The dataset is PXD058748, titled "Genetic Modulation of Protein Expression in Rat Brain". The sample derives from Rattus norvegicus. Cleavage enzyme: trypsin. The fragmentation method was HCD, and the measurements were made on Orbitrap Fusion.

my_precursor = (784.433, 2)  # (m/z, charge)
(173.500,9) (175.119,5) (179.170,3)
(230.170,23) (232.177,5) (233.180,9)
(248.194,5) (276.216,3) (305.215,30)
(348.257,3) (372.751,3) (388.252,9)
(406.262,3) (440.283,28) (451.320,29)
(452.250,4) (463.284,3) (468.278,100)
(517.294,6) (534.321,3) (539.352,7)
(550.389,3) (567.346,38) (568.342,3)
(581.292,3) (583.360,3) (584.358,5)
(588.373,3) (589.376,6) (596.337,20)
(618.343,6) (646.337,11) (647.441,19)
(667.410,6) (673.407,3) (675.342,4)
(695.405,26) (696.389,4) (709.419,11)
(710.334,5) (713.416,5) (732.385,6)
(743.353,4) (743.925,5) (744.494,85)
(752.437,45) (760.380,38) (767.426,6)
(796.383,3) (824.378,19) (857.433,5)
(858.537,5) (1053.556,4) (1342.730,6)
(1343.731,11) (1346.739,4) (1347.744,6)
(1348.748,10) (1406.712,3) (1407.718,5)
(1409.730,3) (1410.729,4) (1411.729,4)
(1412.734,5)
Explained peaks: y1 451.320, y2 550.389, y3 647.441, y4 744.494, y4^2 372.751, y5 858.537, b1 452.250, b2 581.292, b3 710.334, b4 824.378, b2-64 517.294, b3-64 646.337, b4-64 760.380, b5-64 857.433, b7-64 1053.556, a4 796.383, precursor-64^2 752.437, whole tag 305.215
Putative peptide: (tmtpro)-M(ox)EENPPVK(tmtpro) (99%)
Modifications: a TMTpro tag on the N-terminus, oxidation on M1 and a TMTpro tag on K8
Elemental formula: C56[13C]14H116N12[15N]4O21S
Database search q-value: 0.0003
Source protein: Versican core protein (Fragments) (Vcan, Q9ERB4)
Order not fixed by the main ion series: none